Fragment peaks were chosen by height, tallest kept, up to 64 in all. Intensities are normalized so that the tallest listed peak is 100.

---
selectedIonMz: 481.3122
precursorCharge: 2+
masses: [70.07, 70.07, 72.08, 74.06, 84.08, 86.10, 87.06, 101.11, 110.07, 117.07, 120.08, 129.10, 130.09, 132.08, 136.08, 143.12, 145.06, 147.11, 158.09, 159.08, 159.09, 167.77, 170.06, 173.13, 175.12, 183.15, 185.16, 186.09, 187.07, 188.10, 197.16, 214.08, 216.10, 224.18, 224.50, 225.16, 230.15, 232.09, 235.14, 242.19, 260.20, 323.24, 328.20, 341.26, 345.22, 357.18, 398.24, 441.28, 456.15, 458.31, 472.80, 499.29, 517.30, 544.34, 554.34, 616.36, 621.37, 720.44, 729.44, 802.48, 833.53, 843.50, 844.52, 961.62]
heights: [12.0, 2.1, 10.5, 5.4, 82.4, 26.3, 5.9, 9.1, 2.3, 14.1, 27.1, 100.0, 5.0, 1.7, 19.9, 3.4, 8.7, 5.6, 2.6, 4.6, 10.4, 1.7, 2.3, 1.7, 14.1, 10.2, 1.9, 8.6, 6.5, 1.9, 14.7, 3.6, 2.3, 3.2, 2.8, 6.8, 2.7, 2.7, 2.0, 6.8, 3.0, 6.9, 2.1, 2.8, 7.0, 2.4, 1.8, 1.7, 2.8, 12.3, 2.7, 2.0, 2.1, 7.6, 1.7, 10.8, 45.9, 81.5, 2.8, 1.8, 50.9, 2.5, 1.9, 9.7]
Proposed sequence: KLVYIGLR
Conf.: 0.99
Alternatives: none
Molecular formula: C46H80N12O10
Calculated monoisotopic mass: 960.6120 Da
Precursor error: -2.3 ppm
Observed mass: 960.610 Da
Matched peaks: 84.08 [K-NH3 immonium], 720.44 [y6], 833.53 [y7], 621.37 [y5], 86.10 [L/I immonium], 136.08 [Y immonium], 175.12 [y1], 458.31 [y4], 72.08 [V immonium], 961.62 [p], 101.11 [a1], 345.22 [y3], 323.24 [b3-H2O], 225.16 [b2-NH3], 242.19 [b2], 224.18 [b2-H2O], 341.26 [b3], 472.80 [p-NH3++], 158.09 [y1-NH3], 328.20 [y3-NH3], 441.28 [y4-NH3]

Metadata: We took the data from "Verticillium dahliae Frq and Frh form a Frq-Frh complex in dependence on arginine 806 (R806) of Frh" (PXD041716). The sample was prepared from Verticillium dahliae JR2. Experimental condition: strain: JR2; material: mycelium; medium: simulated xylem medium; time: 2 days; extract: GFP pull-down eluate. Cleaved with trypsin. For these measurements the instrument was Q Exactive HF. Peaks come from MaxQuant's processed lists, in which most multiply charged fragments are given as 1+.